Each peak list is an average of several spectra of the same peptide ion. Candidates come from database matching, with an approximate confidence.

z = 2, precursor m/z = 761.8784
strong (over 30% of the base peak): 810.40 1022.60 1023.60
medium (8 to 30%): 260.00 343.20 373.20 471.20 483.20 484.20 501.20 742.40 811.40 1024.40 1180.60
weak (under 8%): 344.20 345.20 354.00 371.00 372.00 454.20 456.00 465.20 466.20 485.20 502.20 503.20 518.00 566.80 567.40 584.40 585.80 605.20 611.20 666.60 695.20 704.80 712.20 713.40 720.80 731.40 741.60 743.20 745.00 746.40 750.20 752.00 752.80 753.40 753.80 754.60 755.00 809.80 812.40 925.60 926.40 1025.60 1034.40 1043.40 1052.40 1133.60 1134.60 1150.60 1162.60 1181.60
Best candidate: SGDLQPDPELQPAR
Reliability: 99%
Modifications: none | Formula: C64H103N19O24 | Calculated mass: 1521.7423 Da | Explained intensity: 63% | Cleavages seen: 8 of 13
Assigned peaks:
y9: 1022.60
y9 iso1: 1023.60
y7: 810.40
b5: 501.20
b5-H2O: 483.20
y7 iso1: 811.40
b4: 373.20
b3: 260.00
y3: 343.20
b11: 1180.60
y4: 471.20
b10: 1052.40
a4: 345.20
y10-NH3: 1133.60
y10: 1150.60
b5 iso1: 502.20
b11 iso1: 1181.60
y8: 925.60
b11-H2O: 1162.60
y10-NH3 iso1: 1134.60
b7-H2O: 695.20
y5: 584.40
b10-H2O: 1034.40

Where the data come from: The sample is from Danio rerio. The technique used to fragment the peptides was CID. The fragment scans are low resolution (about ±0.5 m/z).